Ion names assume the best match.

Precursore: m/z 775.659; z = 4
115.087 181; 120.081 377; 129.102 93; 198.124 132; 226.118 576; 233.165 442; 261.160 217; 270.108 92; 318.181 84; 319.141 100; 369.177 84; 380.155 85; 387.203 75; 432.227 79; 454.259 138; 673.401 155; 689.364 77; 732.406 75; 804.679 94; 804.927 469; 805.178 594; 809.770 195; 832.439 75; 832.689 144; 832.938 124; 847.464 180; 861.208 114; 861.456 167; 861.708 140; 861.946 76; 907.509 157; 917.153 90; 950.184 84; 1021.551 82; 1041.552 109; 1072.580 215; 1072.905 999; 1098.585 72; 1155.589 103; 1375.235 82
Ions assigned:
- 380.155: b5-NH3
- 732.406: y19+++
- 809.770: y21+++
- 847.464: y22+++
- 1041.552: y18++
What it could be:
- AGGPNYLTMLGSWEEKALPQKLRTPGER | 0.60
Neutral mass: 3098.607 Da
Probable co-eluting peptide: IFGNPQPGDVVALKDFKDRFLGSAMFNPHSQIVAR, 5+, precursor 775.21. Ions: b2 261.160, b3 318.181, b4 432.227, y6 673.401, y8 907.509, y9 1021.551

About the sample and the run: The biological material was derived from Akkermansia muciniphila ATCC BAA-835. Recorded for this sample: strain: MucT (ATCC BAA-835); material: cells; medium: basal medium; treatment: vehicle control; time: 21 h. The proteins had been digested by trypsin. Precursors were fragmented using HCD; instrument: Orbitrap Exploris 480.